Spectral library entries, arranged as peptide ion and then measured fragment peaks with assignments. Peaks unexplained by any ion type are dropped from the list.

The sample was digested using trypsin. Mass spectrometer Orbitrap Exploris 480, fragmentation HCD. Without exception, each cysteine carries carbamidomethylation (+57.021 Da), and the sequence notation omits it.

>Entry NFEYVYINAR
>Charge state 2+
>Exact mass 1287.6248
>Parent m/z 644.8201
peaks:
• 120.0807 (100) imm F
• 898.4774 (93) y7
• 234.1234 (91) a2
• 636.3470 (89) y5
• 1027.5219 (85) y8
• 175.1190 (83) y1
• 136.0758 (71) imm Y
• 735.4155 (60) y6
• 262.1183 (54) b2
• 391.1582 (36) b3
• 473.2831 (22) y4
• 245.0897 (18) b2-NH3
• 158.0926 (16) y1-NH3
• 360.2004 (14) y3
ID confidence: 0.99

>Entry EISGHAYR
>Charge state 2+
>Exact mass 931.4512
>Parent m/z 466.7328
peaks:
• 690.3315 (100) y6
• 215.1389 (84) a2
• 409.2191 (32) y3
• 345.6694 (31) y6²⁺
• 457.7275 (27) prec-H2O²⁺
• 273.6425 (26) y4²⁺
• 603.3000 (23) y5
• 175.1190 (18) y1
• 302.1538 (13) y5²⁺
• 546.2779 (13) y4
• 338.1824 (11) y2
• 282.1194 (7) internal-SGH
• 353.1557 (7) internal-SGHA
• 402.2115 (6) y7²⁺
• 243.1341 (6) b2
• 673.3069 (6) y6-NH3
• 506.2340 (5) b5-H2O
• 225.1229 (5) b2-H2O
• 312.1561 (4) b3-H2O
• 672.3246 (4) y6-H2O
• 803.4224 (3) y7
• 167.0931 (3) internal-GH-CO
• 336.6647 (3) y6-H2O²⁺
• 158.0931 (2) y1-NH3
• 195.0882 (2) internal-GH
ID confidence: 0.99

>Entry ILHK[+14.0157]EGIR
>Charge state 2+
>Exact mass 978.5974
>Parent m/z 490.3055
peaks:
• 377.2217 (100) y6²⁺
• 433.7637 (50) y7²⁺
• 616.3775 (41) y5
• 753.4361 (38) y6
• 474.2672 (22) y4
• 175.1190 (19) y1
• 199.1801 (16) a2
• 364.2348 (12) b3
• 345.2253 (11) y3
• 308.6920 (8) y5²⁺
• 280.1767 (7) internal-HK[+14.0157]
• 227.1750 (4) b2
• 251.1503 (4) internal-LH
• 866.5187 (4) y7
• 368.7126 (4) y6-NH3²⁺
• 736.4164 (4) y6-NH3
• 481.3021 (3) prec-H2O²⁺
• 692.4123 (3) b6
• 288.2027 (2) y2
• 368.2158 (2) y6-H2O²⁺
• 805.4910 (2) b7
ID confidence: 0.90

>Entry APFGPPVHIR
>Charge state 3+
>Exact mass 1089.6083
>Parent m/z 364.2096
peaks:
• 120.0806 (100) imm F
• 621.3829 (53) y5
• 359.7213 (38) y6²⁺
• 175.1190 (31) y1
• 425.2620 (20) y3
• 141.1022 (18) a2
• 288.2029 (15) y2
• 775.4568 (12) y7
ID confidence: 0.99

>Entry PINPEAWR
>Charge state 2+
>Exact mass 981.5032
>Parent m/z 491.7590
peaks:
• 183.1494 (100) a2
• 772.3739 (70) y6
• 658.3301 (64) y5
• 211.1441 (33) b2
• 885.4577 (22) y7
• 175.1192 (21) y1
• 755.3486 (17) y6-NH3
• 325.1869 (14) b3
• 432.2369 (13) y3
• 329.6698 (6) y5²⁺
• 561.2778 (6) y4
• 361.1970 (6) y2
• 298.1399 (5) internal-PEA
• 641.3094 (5) y5-NH3
• 159.0918 (5) imm W
ID confidence: 0.99